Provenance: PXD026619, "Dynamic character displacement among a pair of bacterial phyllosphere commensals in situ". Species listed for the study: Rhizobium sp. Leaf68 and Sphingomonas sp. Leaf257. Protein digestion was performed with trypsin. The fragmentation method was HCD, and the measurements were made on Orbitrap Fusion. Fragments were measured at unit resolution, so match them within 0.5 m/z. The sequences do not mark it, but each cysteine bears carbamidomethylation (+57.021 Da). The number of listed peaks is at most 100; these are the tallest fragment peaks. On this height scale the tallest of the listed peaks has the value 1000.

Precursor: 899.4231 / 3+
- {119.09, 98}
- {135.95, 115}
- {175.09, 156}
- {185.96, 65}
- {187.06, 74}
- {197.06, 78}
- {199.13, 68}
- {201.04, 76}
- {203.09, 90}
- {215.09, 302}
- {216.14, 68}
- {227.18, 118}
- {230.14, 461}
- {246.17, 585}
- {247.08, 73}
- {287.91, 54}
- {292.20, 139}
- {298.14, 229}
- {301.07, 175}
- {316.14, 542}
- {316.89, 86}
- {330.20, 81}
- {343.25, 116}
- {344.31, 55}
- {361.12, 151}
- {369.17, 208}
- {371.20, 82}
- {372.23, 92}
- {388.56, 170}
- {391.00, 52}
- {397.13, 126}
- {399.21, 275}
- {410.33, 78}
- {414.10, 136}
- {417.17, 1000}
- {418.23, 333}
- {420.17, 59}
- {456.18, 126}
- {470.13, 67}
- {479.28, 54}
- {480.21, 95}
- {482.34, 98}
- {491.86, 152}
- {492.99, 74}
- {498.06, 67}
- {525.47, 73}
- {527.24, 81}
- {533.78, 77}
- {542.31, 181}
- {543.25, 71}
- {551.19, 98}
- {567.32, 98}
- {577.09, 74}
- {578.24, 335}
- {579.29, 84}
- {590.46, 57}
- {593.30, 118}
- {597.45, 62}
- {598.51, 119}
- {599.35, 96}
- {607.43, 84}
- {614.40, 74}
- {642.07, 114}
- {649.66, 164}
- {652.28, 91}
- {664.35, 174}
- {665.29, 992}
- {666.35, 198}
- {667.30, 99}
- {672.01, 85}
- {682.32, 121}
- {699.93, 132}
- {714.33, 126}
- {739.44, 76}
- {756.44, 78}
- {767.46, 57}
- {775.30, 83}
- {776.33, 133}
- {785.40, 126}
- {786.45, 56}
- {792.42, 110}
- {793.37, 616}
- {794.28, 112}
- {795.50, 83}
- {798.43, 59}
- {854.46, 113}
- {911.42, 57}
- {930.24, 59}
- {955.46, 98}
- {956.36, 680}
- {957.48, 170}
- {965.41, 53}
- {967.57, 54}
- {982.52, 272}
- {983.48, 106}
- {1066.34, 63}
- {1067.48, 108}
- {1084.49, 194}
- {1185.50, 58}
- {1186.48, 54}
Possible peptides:
1. SDITPEAASILDNAITQYQSCGN(deam)AR (prob. 0.98)
Modifications: deamidation on N23
Formula: C111H178N32O44S
Matched intensity: 57%
Observed mass: 2695.247 Da
What each peak is: b4 = 417.17, y6 = 665.29, y8 = 956.36, y7 = 793.37, y2 = 246.17, b3 = 316.14, y5 = 578.24, y4 = 418.23, b4-H2O = 399.21, b3-H2O = 298.14, y6 13C = 666.35, y9 = 1084.49, b13++ = 664.35, y8 13C = 957.48, y1 = 175.09, y3 = 361.12, y7-NH3 = 776.33, b14++ = 699.93, y7++ = 397.13, b8 = 785.40, b7 = 714.33, b12-H2O++ = 598.51, y10++ = 593.30, immonium Y = 135.95, b9-H2O = 854.46, y7 13C = 794.28, b2 = 203.09, y5 13C = 579.29, b12++ = 607.43, y7-H2O = 775.30, b15++ = 756.44, y9-H2O = 1066.34, y10 = 1185.50, b8-H2O = 767.46, b8 13C = 786.45, b10-H2O = 967.57, y10 13C = 1186.48